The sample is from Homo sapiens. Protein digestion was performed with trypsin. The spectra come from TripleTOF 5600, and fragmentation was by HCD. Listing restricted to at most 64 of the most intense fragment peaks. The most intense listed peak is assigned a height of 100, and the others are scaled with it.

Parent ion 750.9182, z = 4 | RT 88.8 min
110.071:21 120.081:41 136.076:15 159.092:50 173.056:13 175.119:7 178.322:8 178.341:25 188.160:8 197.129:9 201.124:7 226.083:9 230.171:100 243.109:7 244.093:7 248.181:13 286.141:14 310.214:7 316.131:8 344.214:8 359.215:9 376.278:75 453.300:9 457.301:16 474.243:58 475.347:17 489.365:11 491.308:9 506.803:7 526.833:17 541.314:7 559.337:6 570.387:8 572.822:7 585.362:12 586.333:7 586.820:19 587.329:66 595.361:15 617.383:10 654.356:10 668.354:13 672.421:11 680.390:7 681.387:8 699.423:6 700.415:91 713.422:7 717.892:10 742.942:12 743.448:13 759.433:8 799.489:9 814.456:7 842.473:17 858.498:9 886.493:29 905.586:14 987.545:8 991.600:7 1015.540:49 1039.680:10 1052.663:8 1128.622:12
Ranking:
- (+229.16)-EDLIWELLNQAQEHFGK(+229.16)DK(+229.16) (very strong)
Formula: C128[13C]12H217N30[15N]3O39
Theoretical neutral mass: 2999.6325 Da
Precursor mass error: +3.7 ppm
Explained intensity: 65%
Bond coverage: 13 of 18
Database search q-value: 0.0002
Neutral mass: 2999.644 Da
Residues whose order the peaks leave open: L8-Q10, A11-E13, G16-K17
Fragment annotation: 230.171 = tag ion, 700.415 = b4, 376.278 = y1, 587.329 = b3, 474.243 = b2, 159.092 = Imm-W, 1015.540 = b6, 120.081 = Imm-F, 886.493 = b5, 110.071 = Imm-H, 526.833 = y5(2+), 595.361 = y6(2+), 905.586 = y4, 1128.622 = b7, 672.421 = a4, 453.300 = y4(2+), 858.498 = a5, 359.215 = b1, 491.308 = y2, 316.131 = int(WE), 1052.663 = y5, 759.433 = y9(2+), 987.545 = a6, 814.456 = y10-H2O(2+), 243.109 = int(NQ), 699.423 = int(HFGK(+229.16)), 559.337 = a3